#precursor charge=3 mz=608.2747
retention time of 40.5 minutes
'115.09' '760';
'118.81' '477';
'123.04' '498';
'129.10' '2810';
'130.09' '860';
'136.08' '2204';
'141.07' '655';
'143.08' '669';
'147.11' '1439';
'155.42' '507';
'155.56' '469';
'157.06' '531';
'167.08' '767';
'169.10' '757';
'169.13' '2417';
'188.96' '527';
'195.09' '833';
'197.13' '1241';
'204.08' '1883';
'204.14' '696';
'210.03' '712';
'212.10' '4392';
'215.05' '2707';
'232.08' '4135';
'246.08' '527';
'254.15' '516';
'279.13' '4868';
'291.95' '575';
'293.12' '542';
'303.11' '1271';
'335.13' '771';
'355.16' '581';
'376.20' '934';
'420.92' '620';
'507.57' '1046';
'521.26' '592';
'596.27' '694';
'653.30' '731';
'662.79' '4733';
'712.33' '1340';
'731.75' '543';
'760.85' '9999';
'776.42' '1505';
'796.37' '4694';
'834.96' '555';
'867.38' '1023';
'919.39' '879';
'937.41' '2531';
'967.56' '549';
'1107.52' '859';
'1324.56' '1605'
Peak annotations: 147.11 y1, 776.42 y7, 1107.52 y10, 662.79 y12^2+, 712.33 y13^2+, 760.85 y14^2+, 507.57 y14^3+, 796.37 y15^2+, 232.08 b2, 303.11 b3, 129.10 y1-H2O, 130.09 y1-NH3, 867.38 y16-H2O^2+, 204.08 a2, 169.10 internal AP, 169.13 internal PV-CO, 197.13 internal PV, 254.15 internal PVG
Best candidate: AC(+57.02)APVGC(+57.02)SEDLGRDSTK (0.90)
Modified residues: carbamidomethylation on C2 and carbamidomethylation on C7
Theoretical neutral mass: 1821.7985 Da
Explained intensity: 55%
Bonds covered: 7 of 16
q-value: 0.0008
Protein: 5-azacytidine-induced protein 2 (AZI2, Q9H6S1)
Protein's organism: Homo sapiens
Observed mass: 1821.802 Da
Order not fixed by the main ion series: A1-C2, G6-C7, S8-D10, L11-T16

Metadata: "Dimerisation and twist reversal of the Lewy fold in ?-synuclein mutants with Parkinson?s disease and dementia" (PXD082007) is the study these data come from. The sample was sourced from Homo sapiens. The protease used was trypsin. Fragmentation type: HCD.